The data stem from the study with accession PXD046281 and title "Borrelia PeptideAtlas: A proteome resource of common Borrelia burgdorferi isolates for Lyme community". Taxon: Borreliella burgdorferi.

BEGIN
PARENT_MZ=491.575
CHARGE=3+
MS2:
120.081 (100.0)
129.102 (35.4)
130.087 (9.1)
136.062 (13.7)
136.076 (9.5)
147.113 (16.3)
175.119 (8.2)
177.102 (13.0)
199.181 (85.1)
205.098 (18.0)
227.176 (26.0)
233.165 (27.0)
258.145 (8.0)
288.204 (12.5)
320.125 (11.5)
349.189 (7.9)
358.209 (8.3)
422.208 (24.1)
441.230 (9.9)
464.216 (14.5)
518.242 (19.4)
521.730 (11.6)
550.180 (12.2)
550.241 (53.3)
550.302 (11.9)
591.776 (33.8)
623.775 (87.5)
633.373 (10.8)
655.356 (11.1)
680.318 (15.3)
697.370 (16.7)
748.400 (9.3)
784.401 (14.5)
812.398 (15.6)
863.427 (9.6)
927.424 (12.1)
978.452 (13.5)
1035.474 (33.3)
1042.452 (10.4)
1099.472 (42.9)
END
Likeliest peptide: ILFGDDDFKM(+15.99)QK (confidence 99%)
Formula: C66H101N15O21S
Theoretical neutral mass: 1471.7017 Da
Share of listed intensity explained: 87%
Order not fixed by the main ion series: M10-Q11
Marked peaks: y(1) = 147.113, y(3) = 422.208, y(4) = 550.302, y(5) = 697.370, y(5)^2+ = 349.189, y(6) = 812.398, y(7) = 927.424, y(7)^2+ = 464.216, y(8) = 1042.452, y(8)^2+ = 521.730, y(9) = 1099.472, y(9)^2+ = 550.241, y(10)^2+ = 623.775, y(11)^2+ = 680.318, b(2) = 227.176, y(1)-H2O = 129.102, y(1)-NH3 = 130.087, y(2)-NH3 = 258.145, y(3)-CH4SO = 358.209, y(5)-CH4SO = 633.373, y(6)-CH4SO = 748.400, y(7)-CH4SO = 863.427, y(8)-CH4SO = 978.452, y(9)-CH4SO = 1035.474, y(9)-CH4SO^2+ = 518.242, y(10)-CH4SO^2+ = 591.776, a(2) = 199.181, int. FG-CO = 177.102, int. FG = 205.098, int. FGD = 320.125, Imm-F = 120.081